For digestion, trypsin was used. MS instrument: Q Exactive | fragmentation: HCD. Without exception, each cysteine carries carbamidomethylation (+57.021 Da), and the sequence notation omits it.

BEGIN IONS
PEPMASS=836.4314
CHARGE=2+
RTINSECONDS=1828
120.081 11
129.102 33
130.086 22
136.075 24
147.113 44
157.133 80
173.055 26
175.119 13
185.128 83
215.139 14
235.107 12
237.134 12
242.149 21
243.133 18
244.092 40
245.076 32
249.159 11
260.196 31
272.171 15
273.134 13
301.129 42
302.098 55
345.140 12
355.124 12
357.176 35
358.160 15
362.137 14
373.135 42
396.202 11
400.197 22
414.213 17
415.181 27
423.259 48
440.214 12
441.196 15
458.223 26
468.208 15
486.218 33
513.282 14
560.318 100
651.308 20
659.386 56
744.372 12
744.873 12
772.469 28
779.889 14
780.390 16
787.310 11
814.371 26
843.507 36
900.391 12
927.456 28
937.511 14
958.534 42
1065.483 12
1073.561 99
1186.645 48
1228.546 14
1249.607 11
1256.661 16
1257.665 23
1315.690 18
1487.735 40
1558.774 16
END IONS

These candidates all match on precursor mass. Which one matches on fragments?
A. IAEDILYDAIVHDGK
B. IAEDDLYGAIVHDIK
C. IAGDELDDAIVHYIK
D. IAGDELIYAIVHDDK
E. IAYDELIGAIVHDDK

Answer: C

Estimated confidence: confident
Assigned peaks:
  129.102 y1-18
  130.086 y1-17
  136.075 immonium Y
  147.113 y1
  157.133 a2
  173.055 internal-GD
  185.128 b2
  215.139 internal-EL-28
  237.134 internal-VH
  242.149 b3
  243.133 internal-EL
  244.092 internal-AGD
  245.076 internal-DE
  260.196 y2
  273.134 internal-HY-28
  301.129 internal-HY
  302.098 internal-GDE
  357.176 b4
  358.160 internal-DEL
  373.135 internal-AGDE
  400.197 internal-VHY
  414.213 internal-HYI
  415.181 internal-GDEL
  423.259 y3
  458.223 a5
  468.208 b5-18
  486.218 b5
  513.282 internal-IVHY
  560.318 y4
  659.386 y5
  744.372 y13^2+
  744.873 y13^2+ M+1
  772.469 y6
  779.889 y14^2+
  780.390 y14^2+ M+1
  843.507 y7
  900.391 b9
  958.534 y8
  1073.561 y9
  1186.645 y10
  1249.607 b12
  1315.690 y11
  1487.735 y13
  1558.774 y14